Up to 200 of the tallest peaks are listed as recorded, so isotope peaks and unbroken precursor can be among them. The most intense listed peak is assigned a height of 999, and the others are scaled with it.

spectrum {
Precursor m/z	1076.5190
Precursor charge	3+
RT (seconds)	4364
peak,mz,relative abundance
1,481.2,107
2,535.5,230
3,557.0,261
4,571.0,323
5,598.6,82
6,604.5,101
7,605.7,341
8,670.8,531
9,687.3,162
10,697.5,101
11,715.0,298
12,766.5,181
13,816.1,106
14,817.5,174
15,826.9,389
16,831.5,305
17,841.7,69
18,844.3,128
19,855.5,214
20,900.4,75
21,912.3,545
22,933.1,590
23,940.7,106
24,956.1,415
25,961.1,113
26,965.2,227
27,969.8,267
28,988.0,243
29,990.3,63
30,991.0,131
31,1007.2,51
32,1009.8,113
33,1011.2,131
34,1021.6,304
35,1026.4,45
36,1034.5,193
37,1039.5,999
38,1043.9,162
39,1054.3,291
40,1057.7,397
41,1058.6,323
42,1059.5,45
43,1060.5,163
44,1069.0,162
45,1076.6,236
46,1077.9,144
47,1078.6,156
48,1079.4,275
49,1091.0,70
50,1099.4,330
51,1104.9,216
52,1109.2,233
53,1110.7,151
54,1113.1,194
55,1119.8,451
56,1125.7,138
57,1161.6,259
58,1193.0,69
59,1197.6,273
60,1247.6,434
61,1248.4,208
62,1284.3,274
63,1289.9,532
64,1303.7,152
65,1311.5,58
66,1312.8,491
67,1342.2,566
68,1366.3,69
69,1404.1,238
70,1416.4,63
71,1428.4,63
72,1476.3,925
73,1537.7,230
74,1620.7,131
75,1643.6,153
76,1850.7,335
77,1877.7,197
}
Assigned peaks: y5 604.5; y8 990.3; y16 1877.7; b8 855.5; b10^2 535.5; b11^2 571.0; b17^2 912.3; b18^2 969.8; b19^2 1034.5; b21^2 1119.8; b24^2 1312.8; b27^2 1476.3; y7-NH3 844.3; b5-H2O 481.2; b18-H2O^2 961.1; b21-H2O^2 1110.7; b24-H2O^2 1303.7
Candidates, best first:
#1 KPTTAVEKTLAPISEEQDEAVEEQPTEEE 90%
PTMs: none
Calculated mass: 3226.5253 Da
Backbone bonds with an ion: 10 of 28
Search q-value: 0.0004
From protein: BMC domain-containing protein (CPZ25_010695, A0A4P9C8G4)
Protein positions: 120-148
Precursor neutral mass: 3226.535 Da

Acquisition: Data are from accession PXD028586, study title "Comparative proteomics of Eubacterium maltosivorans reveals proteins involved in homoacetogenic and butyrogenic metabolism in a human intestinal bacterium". This one is from Eubacterium maltosivorans. Recorded for this sample: material: cells; time: late exponential phase. Cleaved with trypsin. The mass spectrometer used was LTQ Orbitrap, with CID as the fragmentation method. Fragment m/z values are accurate only to about 0.5.